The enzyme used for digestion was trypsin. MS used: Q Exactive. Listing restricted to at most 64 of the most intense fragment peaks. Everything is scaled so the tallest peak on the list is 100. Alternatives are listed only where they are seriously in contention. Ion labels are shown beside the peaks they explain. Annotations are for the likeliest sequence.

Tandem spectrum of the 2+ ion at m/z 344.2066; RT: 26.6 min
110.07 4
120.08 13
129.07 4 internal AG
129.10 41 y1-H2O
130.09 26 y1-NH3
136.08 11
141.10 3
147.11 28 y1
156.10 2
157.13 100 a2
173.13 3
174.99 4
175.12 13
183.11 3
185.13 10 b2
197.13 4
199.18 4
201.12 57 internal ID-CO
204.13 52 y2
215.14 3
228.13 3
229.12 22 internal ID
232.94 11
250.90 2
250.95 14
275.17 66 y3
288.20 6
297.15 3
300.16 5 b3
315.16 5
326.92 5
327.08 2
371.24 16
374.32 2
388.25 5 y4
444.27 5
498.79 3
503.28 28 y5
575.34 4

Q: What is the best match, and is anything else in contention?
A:
* AIDIAGK, very high, 98%

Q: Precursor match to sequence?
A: Against the calculated m/z of 344.2054, the error is +3.4 ppm.

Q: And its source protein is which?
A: Ig-like domain-containing protein (FUT82_04270, A0AAE6IS66, Treponema phagedenis), residues 1576 to 1582 (shared; other genes: 1).